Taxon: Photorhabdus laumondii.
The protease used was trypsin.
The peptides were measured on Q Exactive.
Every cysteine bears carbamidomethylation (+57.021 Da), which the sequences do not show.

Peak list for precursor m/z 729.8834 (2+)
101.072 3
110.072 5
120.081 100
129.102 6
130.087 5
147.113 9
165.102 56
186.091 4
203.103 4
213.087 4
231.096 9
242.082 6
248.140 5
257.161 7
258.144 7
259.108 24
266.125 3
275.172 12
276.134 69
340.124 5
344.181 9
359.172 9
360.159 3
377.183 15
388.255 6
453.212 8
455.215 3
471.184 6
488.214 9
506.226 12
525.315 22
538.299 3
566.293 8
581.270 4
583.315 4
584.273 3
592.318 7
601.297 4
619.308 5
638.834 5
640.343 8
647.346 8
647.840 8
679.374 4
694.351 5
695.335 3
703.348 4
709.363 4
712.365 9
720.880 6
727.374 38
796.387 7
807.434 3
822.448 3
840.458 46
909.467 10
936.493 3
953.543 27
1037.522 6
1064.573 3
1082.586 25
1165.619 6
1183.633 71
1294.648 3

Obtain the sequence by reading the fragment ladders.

For the precursor at m/z 729.8834 in charge state 2+, the neutral mass is 1457.752 Da.

From a start of water plus a proton (19.018), the y ions read from the C-terminal end:
y1 147.113: +128.095 = K
y2 275.172: +128.059 = Q
y3 388.255: +113.083 = L/I
y4 525.315: +137.060 = H
y5 640.343: +115.028 = D
y6 727.374: +87.031 = S
y7 840.458: +113.084 = L/I
y8 953.543: +113.085 = L/I
y9 1082.586: +129.043 = E
y10 1183.633: +101.047 = T
Beyond the last y ion, up to the whole peptide (MH+): 275.13 = perhaps F + Q, or K + M(+15.99) (order unknown)

b series, reading in from the N-terminus, initial value a proton (1.007):
b2 276.134: +275.127 = perhaps F + Q, or K + M(+15.99) (order unknown)
b3 377.183: +101.049 = T
b4 506.226: +129.043 = E
b5 619.308: +113.082 = L/I

Sequence with mass gaps: {275.127}TELLSDHLQK. Read L as L or I.

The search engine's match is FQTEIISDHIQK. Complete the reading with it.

The gap of 275.127 is FQ, calculated 275.127.
Calculated mass 1457.751 Da; observed 1457.752 Da.

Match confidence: very high, 99%
Peak annotations:
mz,ion
120.081,imm(F)
1183.633,y10
276.134,b2
840.458,y7
727.374,y6
953.543,y8
1082.586,y9
259.108,b2-NH3
525.315,y4
377.183,b3
506.226,b4
275.172,y2
359.172,b3-H2O
147.113,y1
231.096,int TE
488.214,b4-H2O
344.181,int TEI
647.840,y11-H2O(2+) 13C
640.343,y5
647.346,y11-H2O(2+)
453.212,int ISDH
592.318,y10(2+)
258.144,y2-NH3
257.161,y2-H2O
720.880,precursor-H2O(2+)
1165.619,y10-H2O
388.255,y3
129.102,y1-H2O
110.072,imm(H)
130.087,y1-NH3
619.308,b5
340.124,int SDH
248.140,a2
601.297,b5-H2O
583.315,y10-H2O(2+)
203.103,int TE-CO
213.087,int TE-H2O
709.363,y6-H2O
1294.648,b11-H2O
360.159,b3-NH3
101.072,imm(Q)
1064.573,y9-H2O
822.448,y7-H2O